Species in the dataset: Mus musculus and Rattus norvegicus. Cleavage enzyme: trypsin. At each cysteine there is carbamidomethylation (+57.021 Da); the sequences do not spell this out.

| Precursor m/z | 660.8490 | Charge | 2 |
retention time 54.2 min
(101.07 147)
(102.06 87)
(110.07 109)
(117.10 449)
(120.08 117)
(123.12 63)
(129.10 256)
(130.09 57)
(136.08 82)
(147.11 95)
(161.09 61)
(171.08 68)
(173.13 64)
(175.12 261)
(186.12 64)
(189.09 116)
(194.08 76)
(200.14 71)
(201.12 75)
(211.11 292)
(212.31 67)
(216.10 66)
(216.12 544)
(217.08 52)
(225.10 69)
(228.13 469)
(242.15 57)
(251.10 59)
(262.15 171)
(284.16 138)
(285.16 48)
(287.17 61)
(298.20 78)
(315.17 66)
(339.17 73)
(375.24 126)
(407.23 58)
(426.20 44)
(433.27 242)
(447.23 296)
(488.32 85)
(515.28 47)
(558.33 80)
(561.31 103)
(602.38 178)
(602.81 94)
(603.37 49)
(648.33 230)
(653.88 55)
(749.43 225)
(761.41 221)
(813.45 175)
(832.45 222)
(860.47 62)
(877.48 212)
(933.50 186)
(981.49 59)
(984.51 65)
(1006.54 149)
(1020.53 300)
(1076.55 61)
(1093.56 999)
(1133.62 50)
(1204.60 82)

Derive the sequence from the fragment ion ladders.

The precursor, m/z 660.8490 with charge state 2+, has neutral mass 1319.683 Da.

The y ions, taken from the C-terminus, build up from water plus a proton (19.018):
y1 175.12: +156.10 = R
y2 262.15: +87.03 = S
y3 375.24: +113.09 = L/I
y4 488.32: +113.08 = L/I
y6 749.43: +261.11 = perhaps F + N (order unknown)
y7 877.48: +128.05 = Q
y8 1006.54: +129.06 = E
y9 1093.56: +87.02 = S
What remains between the final y ion and the whole peptide (MH+)? 227.13 = perhaps A + R, or L/I + N, or Q + V (order unknown)

Here is the b series, read from the N-terminus and starting from a proton (1.007):
b2 228.13: +227.12 = perhaps A + R, or L/I + N, or Q + V (order unknown)
b3 315.17: +87.04 = S

Combined: {227.12}SEQ{261.11}LLSR. These steps give only the mass of each gap. L stands for leucine or isoleucine, which have the same mass.

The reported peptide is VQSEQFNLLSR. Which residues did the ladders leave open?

- VQ: calculated 227.127, observed 227.12
- FN: calculated 261.111, observed 261.11
The whole peptide comes to 1319.683 Da, against 1319.683 measured.

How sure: very strong, 99%
Matched peaks:
- 101.07: Q immonium
- 102.06: E immonium
- 120.08: F immonium
- 173.13: int(LS-CO)
- 175.12: y_1
- 189.09: int(SE-CO)
- 200.14: a_2
- 201.12: int(LS)
- 211.11: b_2-NH3
- 216.10: int(QS)
- 217.08: int(SE)
- 228.13: b_2
- 262.15: y_2
- 287.17: a_3
- 315.17: b_3
- 375.24: y_3
- 426.20: b_4-H2O
- 488.32: y_4
- 602.81: y_10-NH3^2
- 749.43: y_6
- 860.47: y_7-NH3
- 877.48: y_7
- 1006.54: y_8
- 1076.55: y_9-NH3
- 1093.56: y_9
- 1204.60: y_10-NH3